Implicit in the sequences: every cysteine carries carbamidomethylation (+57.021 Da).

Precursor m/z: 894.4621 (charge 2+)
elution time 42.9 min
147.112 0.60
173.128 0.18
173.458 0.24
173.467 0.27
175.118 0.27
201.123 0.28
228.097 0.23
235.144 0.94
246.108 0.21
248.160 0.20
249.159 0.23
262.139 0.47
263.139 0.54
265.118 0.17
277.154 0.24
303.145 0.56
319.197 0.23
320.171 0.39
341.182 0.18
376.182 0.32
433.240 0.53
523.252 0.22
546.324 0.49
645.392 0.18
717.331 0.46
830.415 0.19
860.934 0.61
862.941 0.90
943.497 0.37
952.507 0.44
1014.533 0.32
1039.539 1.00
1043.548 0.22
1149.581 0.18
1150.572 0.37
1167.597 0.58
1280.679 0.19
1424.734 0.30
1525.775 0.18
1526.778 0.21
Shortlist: {"VYTGSLQSGSYVLNATK": 0.99}
Chemical formula: C79H126N20O27 | Theoretical neutral mass: 1786.9101 Da | Error: -0.3 ppm | Share of listed intensity explained: 56% | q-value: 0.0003 | Precursor neutral mass: 1786.910 Da
What each peak is:
- 147.112: y1
- 173.128: SL-28 internal
- 201.123: SL internal
- 228.097: TGS-18 internal
- 235.144: a2
- 246.108: TGS internal
- 248.160: y2
- 263.139: b2
- 265.118: YT internal
- 319.197: y3
- 433.240: y4
- 546.324: y5
- 645.392: y6
- 952.507: y9
- 1039.539: y10
- 1149.581: y11-18
- 1150.572: y11-17
- 1167.597: y11
- 1280.679: y12
- 1424.734: y14
- 1525.775: y15
- 1526.778: y15 isotope
Probable co-eluting peptide: YRPNADIIAM[Oxidation]TFNDK (2+, m/z 892.93): y2 262.139, b2 320.171, y3 376.182, y4 523.252, b6 717.331, b7 830.415, b8 943.497, b9 1014.533

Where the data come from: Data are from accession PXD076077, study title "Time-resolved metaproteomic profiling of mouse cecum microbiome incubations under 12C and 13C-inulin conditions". Digested with trypsin. These are HCD spectra acquired on Orbitrap Fusion.